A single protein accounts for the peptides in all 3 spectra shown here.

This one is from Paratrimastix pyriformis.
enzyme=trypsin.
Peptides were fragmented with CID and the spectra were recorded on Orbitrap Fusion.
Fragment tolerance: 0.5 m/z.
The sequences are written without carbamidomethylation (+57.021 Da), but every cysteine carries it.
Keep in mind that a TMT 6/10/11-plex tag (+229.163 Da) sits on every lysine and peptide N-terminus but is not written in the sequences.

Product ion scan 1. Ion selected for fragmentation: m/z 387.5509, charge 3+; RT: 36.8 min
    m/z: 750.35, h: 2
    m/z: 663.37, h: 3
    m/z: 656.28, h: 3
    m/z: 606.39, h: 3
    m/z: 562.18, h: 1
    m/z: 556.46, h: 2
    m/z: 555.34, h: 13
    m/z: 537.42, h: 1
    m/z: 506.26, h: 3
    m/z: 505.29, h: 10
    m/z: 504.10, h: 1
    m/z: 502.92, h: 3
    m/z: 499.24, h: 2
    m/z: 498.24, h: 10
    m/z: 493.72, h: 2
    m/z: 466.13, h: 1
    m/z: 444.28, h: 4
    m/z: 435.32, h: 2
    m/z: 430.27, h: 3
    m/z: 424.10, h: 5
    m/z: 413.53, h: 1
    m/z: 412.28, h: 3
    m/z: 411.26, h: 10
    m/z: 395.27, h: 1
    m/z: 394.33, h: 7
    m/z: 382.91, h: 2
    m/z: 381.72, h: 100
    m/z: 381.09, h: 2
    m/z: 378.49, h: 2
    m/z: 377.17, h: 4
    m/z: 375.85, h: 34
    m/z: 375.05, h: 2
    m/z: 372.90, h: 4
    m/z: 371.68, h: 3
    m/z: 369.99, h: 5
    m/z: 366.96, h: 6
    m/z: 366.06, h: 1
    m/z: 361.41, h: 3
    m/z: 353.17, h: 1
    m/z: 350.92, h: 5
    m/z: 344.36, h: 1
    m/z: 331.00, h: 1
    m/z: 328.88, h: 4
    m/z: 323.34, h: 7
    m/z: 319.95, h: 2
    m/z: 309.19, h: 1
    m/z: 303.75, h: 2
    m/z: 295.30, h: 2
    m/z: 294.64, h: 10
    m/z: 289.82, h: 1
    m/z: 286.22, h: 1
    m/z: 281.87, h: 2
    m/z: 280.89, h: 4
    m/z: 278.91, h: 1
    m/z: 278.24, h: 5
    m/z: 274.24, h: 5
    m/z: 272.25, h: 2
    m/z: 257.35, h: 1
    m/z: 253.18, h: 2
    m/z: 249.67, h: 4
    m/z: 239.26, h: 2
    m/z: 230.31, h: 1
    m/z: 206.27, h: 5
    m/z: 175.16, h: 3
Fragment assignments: [(175.16, "y1 +R"), (274.24, "y2 +V"), (411.26, "y3 +H"), (498.24, "y4 +S"), (249.67, "y4^2"), (555.34, "y5 +G"), (278.24, "y5^2"), (656.28, "y6 +T"), (328.88, "y6^2"), (377.17, "b1 +F"), (505.29, "b2 +Q"), (606.39, "b3 +T"), (663.37, "b4 +G"), (750.35, "b5 +S"), (375.85, "b5^2"), (444.28, "b6^2 +H"), (381.72, "parent-18^3"), (412.28, "y3 13C"), (499.24, "y4 13C"), (506.26, "b2 13C"), (556.46, "y5 13C")]
Hits:
#1 FQTGSHVR (99%)

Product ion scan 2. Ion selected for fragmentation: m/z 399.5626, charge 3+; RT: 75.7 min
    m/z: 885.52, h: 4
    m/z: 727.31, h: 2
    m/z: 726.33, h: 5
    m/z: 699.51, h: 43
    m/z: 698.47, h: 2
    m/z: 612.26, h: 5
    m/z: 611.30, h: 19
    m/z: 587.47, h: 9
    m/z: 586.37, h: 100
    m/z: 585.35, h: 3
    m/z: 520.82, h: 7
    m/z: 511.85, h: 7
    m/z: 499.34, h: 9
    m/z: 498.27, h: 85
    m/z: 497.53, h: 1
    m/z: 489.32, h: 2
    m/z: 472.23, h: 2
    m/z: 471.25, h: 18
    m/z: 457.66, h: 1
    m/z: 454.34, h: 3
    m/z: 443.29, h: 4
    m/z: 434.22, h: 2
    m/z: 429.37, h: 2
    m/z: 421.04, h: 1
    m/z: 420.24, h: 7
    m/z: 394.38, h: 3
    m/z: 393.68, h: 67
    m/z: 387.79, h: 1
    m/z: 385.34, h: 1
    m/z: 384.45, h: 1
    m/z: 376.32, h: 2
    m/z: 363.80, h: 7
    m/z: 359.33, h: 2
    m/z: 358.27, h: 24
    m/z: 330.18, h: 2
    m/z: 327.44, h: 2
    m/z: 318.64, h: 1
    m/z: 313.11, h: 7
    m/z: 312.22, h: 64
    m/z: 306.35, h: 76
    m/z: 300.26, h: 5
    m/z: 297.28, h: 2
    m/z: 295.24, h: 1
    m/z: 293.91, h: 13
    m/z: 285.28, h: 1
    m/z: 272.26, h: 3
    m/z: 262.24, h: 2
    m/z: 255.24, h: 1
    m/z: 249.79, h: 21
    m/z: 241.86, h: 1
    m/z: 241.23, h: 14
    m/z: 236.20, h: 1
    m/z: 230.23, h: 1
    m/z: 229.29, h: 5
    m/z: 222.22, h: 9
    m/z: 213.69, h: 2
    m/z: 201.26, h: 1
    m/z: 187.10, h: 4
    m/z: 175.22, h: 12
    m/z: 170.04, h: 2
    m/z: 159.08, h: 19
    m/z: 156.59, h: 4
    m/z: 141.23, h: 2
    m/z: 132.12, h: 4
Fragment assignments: [(175.22, "y1 +R"), (312.22, "y2 +H"), (156.59, "y2^2"), (498.27, "y3 +W"), (249.79, "y3^2"), (611.30, "y4 +L"), (306.35, "y4^2"), (726.33, "y5 +D"), (363.80, "y5^2"), (420.24, "y6^2 +I"), (358.27, "b1 +Q"), (471.25, "b2 +I"), (586.37, "b3 +D"), (293.91, "b3^2"), (699.51, "b4 +L"), (885.52, "b5 +W"), (511.85, "b6^2 +H"), (454.34, "b2-17"), (393.68, "parent-18^3"), (159.08, "imm. W"), (359.33, "b1 13C"), (472.23, "b2 13C"), (499.34, "y3 13C"), (587.47, "b3 13C"), (612.26, "y4 13C"), (727.31, "y5 13C")]
Hits:
#1 QIDLWHR (99%)

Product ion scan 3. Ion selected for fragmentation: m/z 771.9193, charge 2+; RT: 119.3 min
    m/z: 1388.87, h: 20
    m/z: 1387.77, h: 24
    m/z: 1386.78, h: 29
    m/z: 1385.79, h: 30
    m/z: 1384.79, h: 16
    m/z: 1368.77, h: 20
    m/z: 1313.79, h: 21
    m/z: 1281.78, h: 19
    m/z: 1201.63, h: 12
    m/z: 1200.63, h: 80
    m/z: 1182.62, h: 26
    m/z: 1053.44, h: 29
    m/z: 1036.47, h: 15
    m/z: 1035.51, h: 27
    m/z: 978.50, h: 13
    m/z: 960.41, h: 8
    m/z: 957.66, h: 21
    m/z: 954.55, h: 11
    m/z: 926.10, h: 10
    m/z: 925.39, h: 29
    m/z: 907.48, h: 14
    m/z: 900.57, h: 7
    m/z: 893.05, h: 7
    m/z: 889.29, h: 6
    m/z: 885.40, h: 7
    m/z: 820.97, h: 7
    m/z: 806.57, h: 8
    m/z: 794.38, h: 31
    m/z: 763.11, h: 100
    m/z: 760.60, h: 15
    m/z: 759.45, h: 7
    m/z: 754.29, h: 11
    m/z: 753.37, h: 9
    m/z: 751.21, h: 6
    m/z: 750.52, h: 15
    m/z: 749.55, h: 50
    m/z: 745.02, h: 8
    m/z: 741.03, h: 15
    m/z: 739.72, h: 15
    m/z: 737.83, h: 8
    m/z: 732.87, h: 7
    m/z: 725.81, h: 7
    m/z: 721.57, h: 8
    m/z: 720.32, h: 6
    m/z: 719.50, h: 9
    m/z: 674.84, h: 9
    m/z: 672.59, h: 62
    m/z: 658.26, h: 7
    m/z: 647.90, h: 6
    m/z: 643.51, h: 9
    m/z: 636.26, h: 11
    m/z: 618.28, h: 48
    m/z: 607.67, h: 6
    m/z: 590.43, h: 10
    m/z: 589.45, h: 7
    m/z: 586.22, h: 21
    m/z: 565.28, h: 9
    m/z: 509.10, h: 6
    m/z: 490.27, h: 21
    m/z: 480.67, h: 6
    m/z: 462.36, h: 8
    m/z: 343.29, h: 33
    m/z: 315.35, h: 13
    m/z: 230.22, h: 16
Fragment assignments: [(565.28, "y5"), (636.26, "y6 +A"), (794.38, "y8 +GT"), (925.39, "y9 +M"), (1053.44, "y10 +Q"), (1200.63, "y11 +F"), (343.29, "b1 +L"), (490.27, "b2 +F"), (618.28, "b3 +Q"), (749.55, "b4 +M"), (806.57, "b5 +G"), (907.48, "b6 +T"), (978.50, "b7 +A"), (1035.51, "b8 +G"), (1182.62, "b9 +F"), (1281.78, "b10 +V"), (1368.77, "b11 +S"), (889.29, "b6-18"), (960.41, "b7-18"), (315.35, "a1"), (462.36, "a2"), (590.43, "a3"), (763.11, "parent-18^2"), (750.52, "b4 13C"), (1036.47, "b8 13C"), (1201.63, "y11 13C")]
Hits:
#1 LFQMGTAGFVSR (99%)

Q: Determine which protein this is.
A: U3 small nucleolar RNA-associated protein 21 (PAPYR_10225, A0ABQ8U6E8).